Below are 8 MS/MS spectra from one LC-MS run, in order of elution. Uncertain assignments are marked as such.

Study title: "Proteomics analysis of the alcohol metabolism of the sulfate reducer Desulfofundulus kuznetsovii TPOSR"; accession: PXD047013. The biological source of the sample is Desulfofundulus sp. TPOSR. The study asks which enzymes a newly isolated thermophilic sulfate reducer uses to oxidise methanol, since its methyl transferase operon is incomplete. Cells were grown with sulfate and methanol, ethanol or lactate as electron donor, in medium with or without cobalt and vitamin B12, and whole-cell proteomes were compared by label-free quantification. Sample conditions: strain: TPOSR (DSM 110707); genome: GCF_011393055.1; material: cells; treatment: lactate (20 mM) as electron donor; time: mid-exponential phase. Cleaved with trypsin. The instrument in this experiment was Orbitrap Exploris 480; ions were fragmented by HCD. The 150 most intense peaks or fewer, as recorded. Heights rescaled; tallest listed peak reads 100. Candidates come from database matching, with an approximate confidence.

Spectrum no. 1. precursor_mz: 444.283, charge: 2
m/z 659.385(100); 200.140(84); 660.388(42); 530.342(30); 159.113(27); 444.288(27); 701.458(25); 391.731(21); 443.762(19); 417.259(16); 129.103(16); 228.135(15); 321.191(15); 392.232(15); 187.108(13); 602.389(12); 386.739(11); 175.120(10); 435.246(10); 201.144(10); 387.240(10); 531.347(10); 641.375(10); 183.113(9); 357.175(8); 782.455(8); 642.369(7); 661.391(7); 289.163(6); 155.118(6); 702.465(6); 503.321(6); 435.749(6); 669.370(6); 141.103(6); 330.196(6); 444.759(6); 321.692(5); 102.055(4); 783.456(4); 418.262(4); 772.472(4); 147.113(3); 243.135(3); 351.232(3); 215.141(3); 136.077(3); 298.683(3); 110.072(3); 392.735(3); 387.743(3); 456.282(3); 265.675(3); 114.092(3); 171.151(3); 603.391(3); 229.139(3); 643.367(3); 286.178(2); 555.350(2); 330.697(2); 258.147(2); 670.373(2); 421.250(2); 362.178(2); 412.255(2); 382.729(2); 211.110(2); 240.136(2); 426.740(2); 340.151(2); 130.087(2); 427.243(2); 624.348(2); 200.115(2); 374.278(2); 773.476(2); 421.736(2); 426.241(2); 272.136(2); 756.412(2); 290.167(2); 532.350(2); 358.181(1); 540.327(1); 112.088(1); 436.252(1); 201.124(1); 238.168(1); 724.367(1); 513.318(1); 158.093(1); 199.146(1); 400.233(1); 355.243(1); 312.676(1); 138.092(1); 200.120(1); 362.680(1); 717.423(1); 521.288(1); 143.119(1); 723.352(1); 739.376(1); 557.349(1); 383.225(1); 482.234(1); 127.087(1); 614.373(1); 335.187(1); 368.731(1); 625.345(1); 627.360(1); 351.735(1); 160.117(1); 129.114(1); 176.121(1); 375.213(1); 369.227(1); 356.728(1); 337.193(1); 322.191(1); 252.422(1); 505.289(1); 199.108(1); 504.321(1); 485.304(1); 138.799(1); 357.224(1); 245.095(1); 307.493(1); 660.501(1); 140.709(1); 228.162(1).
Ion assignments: y1 (147.113); y3 (374.278); y4 (503.321); y5 (602.389); y6 (701.458); y6^2 (351.232); b2 (187.108); b3 (286.178); y1-H2O (129.103); y1-NH3 (130.087); a2 (159.113); imm E (102.055); a2+i (160.117); y6^2+i (351.735); y4+i (504.321); y5+i (603.391); y6+i (702.465)
Proposed sequence: SVVVEKVK (very likely, 85%)
Calculated monoisotopic mass: 886.5488 Da
Intensity explained: 16%
Stretches of unproven order: S1-V2, K6-V7

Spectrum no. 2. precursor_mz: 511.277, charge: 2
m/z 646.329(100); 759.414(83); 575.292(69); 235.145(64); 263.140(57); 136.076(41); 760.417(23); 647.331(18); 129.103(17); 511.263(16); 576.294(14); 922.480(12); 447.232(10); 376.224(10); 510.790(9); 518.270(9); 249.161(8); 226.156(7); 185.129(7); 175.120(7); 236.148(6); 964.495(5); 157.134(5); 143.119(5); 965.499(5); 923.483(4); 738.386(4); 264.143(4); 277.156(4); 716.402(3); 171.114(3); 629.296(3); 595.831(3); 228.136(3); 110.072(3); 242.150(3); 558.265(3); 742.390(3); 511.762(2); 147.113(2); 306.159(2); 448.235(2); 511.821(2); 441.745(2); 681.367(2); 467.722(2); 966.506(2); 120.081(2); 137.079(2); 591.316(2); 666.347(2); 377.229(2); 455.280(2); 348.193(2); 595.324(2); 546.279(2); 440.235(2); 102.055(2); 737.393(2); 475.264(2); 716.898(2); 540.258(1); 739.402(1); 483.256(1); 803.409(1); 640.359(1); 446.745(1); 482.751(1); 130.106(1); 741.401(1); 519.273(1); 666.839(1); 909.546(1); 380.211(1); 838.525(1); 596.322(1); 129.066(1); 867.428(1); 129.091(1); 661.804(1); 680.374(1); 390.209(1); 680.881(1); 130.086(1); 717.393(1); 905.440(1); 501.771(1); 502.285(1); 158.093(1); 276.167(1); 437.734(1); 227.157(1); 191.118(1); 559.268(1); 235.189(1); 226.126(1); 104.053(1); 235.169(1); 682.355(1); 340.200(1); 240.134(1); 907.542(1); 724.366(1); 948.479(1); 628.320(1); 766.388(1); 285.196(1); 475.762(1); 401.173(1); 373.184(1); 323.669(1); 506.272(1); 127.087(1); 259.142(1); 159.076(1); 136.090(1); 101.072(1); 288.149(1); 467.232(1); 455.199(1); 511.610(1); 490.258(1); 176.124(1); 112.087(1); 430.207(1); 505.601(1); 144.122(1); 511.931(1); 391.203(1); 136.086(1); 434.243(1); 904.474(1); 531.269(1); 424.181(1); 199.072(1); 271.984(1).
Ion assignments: y1 (175.120); y2 (276.167); y3 (390.209); y4 (447.232); y5 (518.270); y6 (575.292); y6^2 (288.149); y7 (646.329); y7^2 (323.669); y8 (759.414); y8^2 (380.211); y9 (922.480); b2 (263.140); b3 (376.224); y1-NH3 (158.093); y2-NH3 (259.142); y3-NH3 (373.184); y4-NH3 (430.207); y6-NH3 (558.265); y7-H2O (628.320); y7-NH3 (629.296); y8-H2O (741.401); y8-NH3 (742.390); y9-H2O (904.474); a2 (235.145); int AG-CO (101.072); int AG (129.066); int LA-CO (157.134); int LA (185.129); int LAG (242.150); int YL-CO (249.161); int YL (277.156); int YLA (348.193); imm R-NH3 (112.087); imm Y (136.076); imm Y+i (137.079); y1+i (176.124); a2+i (236.148); b2+i (264.143); b3+i (377.229); y4+i (448.235); y5+i (519.273); y6-NH3+i (559.268); y6+i (576.294); y7+i (647.331); y8+i (760.417); y9+i (923.483)
Proposed sequence: VYLAGAGNTR (near certain, 99%)
Calculated monoisotopic mass: 1020.5352 Da
Intensity explained: 77%
Stretches of unproven order: none

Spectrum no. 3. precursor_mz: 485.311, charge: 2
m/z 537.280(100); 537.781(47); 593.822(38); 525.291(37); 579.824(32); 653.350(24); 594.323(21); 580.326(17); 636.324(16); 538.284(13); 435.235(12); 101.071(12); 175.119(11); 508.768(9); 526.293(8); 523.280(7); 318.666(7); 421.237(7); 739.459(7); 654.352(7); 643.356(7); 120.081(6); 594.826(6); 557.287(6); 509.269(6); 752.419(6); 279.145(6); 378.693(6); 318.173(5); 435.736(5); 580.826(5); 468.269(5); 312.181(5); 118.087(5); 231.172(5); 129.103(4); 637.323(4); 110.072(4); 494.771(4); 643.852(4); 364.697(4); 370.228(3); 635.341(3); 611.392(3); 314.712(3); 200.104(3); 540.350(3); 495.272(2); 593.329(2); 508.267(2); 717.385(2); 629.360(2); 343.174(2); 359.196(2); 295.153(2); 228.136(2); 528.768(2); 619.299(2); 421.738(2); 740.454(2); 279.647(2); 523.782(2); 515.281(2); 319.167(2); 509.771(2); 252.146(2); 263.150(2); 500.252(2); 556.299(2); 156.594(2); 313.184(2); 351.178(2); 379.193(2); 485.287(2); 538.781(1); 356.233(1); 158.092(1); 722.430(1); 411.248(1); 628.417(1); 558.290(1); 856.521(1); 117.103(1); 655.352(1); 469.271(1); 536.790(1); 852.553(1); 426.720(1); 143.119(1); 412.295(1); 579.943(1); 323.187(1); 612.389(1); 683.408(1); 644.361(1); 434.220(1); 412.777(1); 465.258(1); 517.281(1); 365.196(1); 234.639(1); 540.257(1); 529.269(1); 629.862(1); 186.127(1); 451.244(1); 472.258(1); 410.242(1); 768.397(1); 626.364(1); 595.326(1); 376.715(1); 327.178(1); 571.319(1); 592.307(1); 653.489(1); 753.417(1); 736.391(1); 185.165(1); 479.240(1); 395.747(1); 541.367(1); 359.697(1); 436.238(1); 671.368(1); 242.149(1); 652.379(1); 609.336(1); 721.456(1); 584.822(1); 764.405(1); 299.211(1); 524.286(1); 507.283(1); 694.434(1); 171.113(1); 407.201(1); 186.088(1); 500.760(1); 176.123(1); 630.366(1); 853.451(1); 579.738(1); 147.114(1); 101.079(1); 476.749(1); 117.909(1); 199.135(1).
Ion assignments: y1 (118.087); y2 (231.172); y8 (856.521); b2 (171.113); b3 (299.211); b4 (412.295); b5 (540.350); b6 (611.392); b7 (739.459); b7^2 (370.228); b7-NH3 (722.430); a2 (143.119); imm Q (101.071); b6+i (612.389)
Proposed sequence: LGKLQAQLV (likely, 75%)

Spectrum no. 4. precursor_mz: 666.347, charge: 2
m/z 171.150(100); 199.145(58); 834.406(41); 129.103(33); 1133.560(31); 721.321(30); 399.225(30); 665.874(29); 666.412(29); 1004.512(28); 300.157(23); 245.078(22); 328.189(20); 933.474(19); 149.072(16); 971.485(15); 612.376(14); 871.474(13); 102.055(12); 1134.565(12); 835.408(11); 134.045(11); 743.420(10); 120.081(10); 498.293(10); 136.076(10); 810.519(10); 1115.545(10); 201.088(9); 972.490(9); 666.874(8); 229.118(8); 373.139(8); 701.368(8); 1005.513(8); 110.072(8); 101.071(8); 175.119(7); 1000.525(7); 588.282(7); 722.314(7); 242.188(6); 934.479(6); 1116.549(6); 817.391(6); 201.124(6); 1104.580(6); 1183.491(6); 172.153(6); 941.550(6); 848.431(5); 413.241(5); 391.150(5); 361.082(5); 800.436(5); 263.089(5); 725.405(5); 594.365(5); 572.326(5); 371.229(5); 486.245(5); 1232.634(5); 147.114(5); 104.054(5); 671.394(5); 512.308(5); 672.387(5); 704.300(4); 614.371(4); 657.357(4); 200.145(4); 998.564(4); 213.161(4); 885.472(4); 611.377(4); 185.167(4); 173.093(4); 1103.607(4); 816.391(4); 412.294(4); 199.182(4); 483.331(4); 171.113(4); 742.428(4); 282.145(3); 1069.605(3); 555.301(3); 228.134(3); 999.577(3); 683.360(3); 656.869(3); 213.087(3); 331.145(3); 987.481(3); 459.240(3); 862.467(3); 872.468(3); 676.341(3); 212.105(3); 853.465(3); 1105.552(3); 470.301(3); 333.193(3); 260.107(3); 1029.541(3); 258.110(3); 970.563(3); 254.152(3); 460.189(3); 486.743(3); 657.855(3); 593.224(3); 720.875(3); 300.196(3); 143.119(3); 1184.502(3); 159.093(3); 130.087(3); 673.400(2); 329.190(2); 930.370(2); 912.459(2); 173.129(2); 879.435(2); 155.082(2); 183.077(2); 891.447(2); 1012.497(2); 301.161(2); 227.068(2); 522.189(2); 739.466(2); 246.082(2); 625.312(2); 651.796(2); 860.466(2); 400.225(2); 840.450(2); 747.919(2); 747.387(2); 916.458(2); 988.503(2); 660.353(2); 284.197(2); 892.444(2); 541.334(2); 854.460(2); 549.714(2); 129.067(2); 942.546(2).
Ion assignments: y1 (134.045); y2 (263.089); y3 (391.150); y4 (522.189); y5 (593.224); y6 (721.321); y7 (834.406); y8 (933.474); y9 (1004.512); y10 (1133.560); y11 (1232.634); b2 (199.145); b3 (328.189); b4 (399.225); b5 (498.293); b6 (611.377); b7 (739.466); b8 (810.519); b9 (941.550); b10 (1069.605); y2-H2O (245.078); y3-H2O (373.139); y6-NH3 (704.300); y7-H2O (816.391); y7-NH3 (817.391); y8-NH3 (916.458); y9-NH3 (987.481); y10-H2O (1115.545); a2 (171.150); a3 (300.196); a4 (371.229); a5 (470.301); int AV-CO (143.119); int AV (171.113); int EA-CO (173.093); int EA-H2O (183.077); int VL-CO (185.167); int EA (201.088); int VE-CO (201.124); int VL (213.161); int VE (229.118); int LK (242.188); int QE (258.110); int MQ (260.107); int VEA-H2O (282.145); int AVL (284.197); int VEA (300.157); int AMQ (331.145); int AVLK (412.294); int EAVL (413.241); int KAMQ (459.240); int AMQE (460.189); imm Q (101.071); imm E (102.055); imm M (104.054); a2+i (172.153); y2-H2O+i (246.082); int VEA+i (301.161); b3+i (329.190); b4+i (400.225); y7+i (835.408); y8+i (934.479); b9+i (942.546); y9+i (1005.513); y10-H2O+i (1116.549); y10+i (1134.565)
Proposed sequence: VVEAVLKAMQED (near certain, 99%)
Calculated monoisotopic mass: 1330.6803 Da
Intensity explained: 60%
Stretches of unproven order: none

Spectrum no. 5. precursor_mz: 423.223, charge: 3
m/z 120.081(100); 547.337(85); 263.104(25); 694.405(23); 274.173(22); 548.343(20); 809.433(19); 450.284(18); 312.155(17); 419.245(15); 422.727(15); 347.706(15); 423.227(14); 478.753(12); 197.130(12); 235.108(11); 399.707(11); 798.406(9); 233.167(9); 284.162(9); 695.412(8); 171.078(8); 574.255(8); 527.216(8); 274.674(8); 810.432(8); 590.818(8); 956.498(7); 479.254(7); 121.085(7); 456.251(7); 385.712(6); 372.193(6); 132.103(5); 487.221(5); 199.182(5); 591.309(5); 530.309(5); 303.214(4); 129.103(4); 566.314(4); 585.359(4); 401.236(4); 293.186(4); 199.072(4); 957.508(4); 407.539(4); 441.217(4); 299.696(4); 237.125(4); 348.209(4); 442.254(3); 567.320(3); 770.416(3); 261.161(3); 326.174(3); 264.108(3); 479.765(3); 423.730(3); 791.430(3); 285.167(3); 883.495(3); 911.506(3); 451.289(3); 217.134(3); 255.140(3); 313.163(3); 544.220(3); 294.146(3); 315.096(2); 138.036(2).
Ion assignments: y2 (303.214); y3 (450.284); y4 (547.337); y4^2 (274.173); y5 (694.405); y5^2 (347.706); y6 (809.433); y7 (956.498); y7^2 (478.753); y9^2 (590.818); b2 (199.072); b3 (312.155); b5 (574.255); y1-H2O (129.103); y3-NH3^2 (217.134); y4-NH3 (530.309); y6-H2O (791.430); b3-H2O (294.146); b4-H2O (441.217); a2 (171.078); a3 (284.162); int IF-CO (233.167); int FD-CO (235.108); int IF (261.161); int FD (263.104); int E(-h2o)IF (372.193); int E(-h2o)IFD (487.221); imm F (120.081); imm F+i (121.085); int FD+i (264.108); y4^2+i (274.674); a3+i (285.167); y5^2+i (348.209); y3+i (451.289); y7^2+i (479.254); y4+i (548.343); y5+i (695.412); y6+i (810.432); y7+i (957.508)
Proposed sequence: SE(-h2o)IFDFPFRK (likely, 65%) or S(-h2o)EIFDFPFRK (long shot, 20%)
The doubt is over which residue is modified.

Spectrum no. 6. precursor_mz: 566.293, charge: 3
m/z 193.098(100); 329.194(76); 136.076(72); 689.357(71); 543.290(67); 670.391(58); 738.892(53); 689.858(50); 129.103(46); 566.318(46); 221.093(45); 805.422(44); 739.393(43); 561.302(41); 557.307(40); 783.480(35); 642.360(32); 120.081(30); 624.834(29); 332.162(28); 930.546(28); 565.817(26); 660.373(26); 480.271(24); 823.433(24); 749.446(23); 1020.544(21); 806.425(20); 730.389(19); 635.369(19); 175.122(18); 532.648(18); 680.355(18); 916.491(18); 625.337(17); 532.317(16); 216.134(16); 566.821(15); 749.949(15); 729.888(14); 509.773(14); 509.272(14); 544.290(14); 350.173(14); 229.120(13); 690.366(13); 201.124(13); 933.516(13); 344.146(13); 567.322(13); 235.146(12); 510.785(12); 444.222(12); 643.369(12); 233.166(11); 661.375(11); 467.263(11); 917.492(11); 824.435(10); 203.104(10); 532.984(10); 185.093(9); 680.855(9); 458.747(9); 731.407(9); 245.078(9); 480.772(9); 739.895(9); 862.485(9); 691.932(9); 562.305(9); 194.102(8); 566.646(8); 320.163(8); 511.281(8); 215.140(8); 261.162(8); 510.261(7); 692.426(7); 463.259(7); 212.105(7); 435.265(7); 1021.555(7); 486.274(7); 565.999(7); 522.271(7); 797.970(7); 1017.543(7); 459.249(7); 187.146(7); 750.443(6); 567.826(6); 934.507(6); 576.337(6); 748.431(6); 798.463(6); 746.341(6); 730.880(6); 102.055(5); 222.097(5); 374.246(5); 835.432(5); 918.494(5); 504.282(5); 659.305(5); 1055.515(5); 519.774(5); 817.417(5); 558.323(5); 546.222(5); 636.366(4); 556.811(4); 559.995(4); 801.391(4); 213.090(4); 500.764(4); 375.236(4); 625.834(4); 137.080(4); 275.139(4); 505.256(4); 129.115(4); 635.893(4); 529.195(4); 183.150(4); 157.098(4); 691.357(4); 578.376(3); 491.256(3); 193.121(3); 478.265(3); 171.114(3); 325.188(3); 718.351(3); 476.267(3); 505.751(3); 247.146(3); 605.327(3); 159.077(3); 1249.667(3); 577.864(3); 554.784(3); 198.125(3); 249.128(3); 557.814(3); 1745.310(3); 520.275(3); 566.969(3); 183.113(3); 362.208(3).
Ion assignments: none
Proposed sequence: no reliable match

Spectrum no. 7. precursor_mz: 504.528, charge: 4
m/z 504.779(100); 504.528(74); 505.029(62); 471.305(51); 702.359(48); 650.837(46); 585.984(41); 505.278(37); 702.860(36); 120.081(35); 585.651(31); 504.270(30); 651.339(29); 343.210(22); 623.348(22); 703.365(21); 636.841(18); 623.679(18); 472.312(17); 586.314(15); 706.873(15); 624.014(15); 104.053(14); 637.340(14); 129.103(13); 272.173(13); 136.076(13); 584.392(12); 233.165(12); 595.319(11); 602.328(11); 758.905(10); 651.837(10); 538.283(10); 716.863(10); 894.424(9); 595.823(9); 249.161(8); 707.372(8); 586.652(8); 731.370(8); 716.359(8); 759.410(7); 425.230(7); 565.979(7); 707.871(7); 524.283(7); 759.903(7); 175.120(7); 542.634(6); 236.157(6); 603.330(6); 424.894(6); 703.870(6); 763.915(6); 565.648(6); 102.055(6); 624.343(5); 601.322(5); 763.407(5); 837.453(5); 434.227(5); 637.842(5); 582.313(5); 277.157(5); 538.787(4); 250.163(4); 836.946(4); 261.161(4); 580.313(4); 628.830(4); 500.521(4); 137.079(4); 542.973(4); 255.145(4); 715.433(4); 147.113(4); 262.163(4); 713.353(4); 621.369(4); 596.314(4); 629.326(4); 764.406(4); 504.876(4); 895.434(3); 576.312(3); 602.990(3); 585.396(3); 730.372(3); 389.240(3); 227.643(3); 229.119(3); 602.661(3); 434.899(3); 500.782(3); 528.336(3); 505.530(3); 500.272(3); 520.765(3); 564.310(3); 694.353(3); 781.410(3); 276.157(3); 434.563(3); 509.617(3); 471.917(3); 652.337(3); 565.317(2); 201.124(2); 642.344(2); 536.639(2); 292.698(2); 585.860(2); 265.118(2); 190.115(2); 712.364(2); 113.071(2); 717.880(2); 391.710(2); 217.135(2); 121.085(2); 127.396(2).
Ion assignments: none
Proposed sequence: none found

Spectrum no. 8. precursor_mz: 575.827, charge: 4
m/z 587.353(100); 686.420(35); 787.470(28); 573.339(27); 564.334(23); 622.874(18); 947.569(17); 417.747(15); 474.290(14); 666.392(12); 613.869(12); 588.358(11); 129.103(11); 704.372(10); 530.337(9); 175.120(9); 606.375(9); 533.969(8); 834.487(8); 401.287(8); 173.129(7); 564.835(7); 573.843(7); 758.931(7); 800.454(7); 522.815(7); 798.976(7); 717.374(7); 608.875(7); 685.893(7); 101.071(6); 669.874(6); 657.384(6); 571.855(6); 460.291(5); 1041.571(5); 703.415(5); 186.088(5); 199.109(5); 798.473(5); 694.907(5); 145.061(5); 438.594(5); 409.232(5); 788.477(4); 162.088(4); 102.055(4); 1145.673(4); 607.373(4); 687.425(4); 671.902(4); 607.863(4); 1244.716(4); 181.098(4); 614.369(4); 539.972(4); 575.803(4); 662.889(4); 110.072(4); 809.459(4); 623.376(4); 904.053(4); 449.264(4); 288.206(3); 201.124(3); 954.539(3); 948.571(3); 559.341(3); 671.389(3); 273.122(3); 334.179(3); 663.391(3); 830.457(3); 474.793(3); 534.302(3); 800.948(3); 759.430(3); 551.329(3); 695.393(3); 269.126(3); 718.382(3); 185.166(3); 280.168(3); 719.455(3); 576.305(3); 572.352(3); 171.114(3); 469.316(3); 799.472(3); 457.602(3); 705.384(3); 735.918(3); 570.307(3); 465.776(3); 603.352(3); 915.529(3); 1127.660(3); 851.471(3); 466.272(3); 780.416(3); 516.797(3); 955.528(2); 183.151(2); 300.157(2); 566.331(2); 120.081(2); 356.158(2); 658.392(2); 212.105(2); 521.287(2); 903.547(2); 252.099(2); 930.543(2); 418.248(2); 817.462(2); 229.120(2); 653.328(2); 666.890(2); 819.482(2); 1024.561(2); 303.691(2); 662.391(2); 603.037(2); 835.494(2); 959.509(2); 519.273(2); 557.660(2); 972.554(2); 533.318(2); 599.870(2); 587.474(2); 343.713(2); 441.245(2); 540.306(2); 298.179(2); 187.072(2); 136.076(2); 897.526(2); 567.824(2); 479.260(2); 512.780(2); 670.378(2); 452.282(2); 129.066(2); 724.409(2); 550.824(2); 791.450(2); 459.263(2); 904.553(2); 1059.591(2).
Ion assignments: y1 (175.120); y2 (288.206); y3 (401.287); y4 (530.337); y5 (587.353); y6 (686.420); y6^2 (343.713); y7 (787.470); y15^3 (551.329); y18^3 (662.391); y20^3 (724.409); b2 (129.066); a2 (101.071); int GEI (300.157); int GYI (334.179); imm E (102.055); imm Y (136.076); y5+i (588.358); y6+i (687.425); y7+i (788.477)
Proposed sequence: GAQ(deam)GGYILAREPGKITVGEIIR picked at isotope +1 (likely, 70%) or GAQGGYILAREPGKITVGEIIR picked at isotope +2 (long shot, 20%)
Deamidation and a 13C precursor both add about 1 Da.